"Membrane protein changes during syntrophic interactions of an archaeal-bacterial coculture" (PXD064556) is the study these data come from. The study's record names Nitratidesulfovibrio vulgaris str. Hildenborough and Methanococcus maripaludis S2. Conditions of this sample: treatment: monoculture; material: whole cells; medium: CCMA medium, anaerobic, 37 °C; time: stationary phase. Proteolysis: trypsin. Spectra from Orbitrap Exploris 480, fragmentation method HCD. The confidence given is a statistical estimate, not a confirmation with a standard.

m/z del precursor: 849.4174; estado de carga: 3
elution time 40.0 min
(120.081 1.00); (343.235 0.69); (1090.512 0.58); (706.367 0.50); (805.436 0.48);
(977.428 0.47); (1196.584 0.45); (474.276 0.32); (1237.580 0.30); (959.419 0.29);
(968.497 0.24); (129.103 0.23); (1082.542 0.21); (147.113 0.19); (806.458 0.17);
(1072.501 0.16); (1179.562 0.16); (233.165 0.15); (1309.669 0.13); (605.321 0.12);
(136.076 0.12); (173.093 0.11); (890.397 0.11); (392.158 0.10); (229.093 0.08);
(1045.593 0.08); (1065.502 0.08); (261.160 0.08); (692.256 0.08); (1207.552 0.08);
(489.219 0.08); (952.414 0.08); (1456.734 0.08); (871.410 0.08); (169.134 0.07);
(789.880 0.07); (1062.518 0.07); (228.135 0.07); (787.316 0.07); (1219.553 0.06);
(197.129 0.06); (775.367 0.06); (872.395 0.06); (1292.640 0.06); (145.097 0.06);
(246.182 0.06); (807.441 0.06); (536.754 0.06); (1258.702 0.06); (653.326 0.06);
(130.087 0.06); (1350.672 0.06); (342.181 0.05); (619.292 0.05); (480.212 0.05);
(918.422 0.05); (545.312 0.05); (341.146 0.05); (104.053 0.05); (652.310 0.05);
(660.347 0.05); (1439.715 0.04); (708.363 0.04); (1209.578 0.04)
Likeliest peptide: TAIKMDDDSIFINNYVTMMPVK
ID confidence: 0.99
PTMs: none; Molecular formula: C112H180N26O35S3; Intensity explained: 88%; Backbone bonds with an ion: 18 of 21; Order taken from the database: T1-A2, I3-M5
Peaks accounted for: 120.081 is immonium F, 343.235 is y3, 1090.512 is b10, 706.367 is y6, 805.436 is y7, 977.428 is b9, 1196.584 is y10, 474.276 is y4, 1237.580 is b11, 959.419 is b9-H2O, 968.497 is y8, 129.103 is y1-H2O, 1082.542 is y9, 147.113 is y1, 1072.501 is b10-H2O, 1179.562 is y10-NH3, 233.165 is internal IF-CO, 1309.669 is y11, 605.321 is y5, 136.076 is immonium Y, 173.093 is b2, 890.397 is b8, 392.158 is internal NNY, 229.093 is internal NN, 261.160 is internal IF, 489.219 is b9^2, 1456.734 is y12, 871.410 is b15^2, 169.134 is internal PV-CO, 789.880 is b14^2, 1062.518 is a10, 228.135 is internal IN, 197.129 is internal PV, 775.367 is b7, 1292.640 is y11-NH3, 145.097 is a2, 246.182 is y2, 536.754 is b10-H2O^2, 130.087 is y1-NH3, 1350.672 is b12, 342.181 is internal INN, 619.292 is b11^2, 480.212 is b9-H2O^2, 545.312 is b5, 104.053 is immonium M, 660.347 is b6, 1439.715 is y12-NH3, 1209.578 is a11